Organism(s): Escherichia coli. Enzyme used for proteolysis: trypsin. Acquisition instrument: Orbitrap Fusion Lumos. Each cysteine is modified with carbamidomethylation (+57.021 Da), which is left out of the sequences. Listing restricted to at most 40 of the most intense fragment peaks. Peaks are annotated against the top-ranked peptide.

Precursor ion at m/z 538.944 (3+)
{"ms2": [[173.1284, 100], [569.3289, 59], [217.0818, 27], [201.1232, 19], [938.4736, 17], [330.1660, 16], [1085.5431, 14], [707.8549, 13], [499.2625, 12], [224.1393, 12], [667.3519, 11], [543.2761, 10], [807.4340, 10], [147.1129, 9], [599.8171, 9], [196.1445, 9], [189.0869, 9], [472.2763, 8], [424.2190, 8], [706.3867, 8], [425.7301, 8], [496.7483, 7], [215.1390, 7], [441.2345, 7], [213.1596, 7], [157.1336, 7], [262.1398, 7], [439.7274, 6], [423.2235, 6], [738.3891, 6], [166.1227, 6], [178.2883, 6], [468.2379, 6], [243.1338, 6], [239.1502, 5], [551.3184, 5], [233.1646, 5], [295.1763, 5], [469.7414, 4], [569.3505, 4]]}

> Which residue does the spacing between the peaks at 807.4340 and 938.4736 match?
Observed difference: 131.0396. Matching residue: methionine (M). Residue mass: 131.0405.

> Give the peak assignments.
y1 147.1129, y2 262.1398, y4 472.2763, y5 569.3289, y6 706.3867, y7 807.4340, y8 938.4736, y8^2+ 469.7414, y9 1085.5431, y9^2+ 543.2761, y10^2+ 599.8171, y12^2+ 707.8549, b2 201.1232, y5-H2O 551.3184, a2 173.1284, int SE-CO 189.0869, int EL-CO 215.1390, int SE 217.0818, int EL 243.1338, int LSE 330.1660, int PPLD 423.2235

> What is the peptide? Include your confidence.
{"SLSELFMTHPPLDK": "near certain"}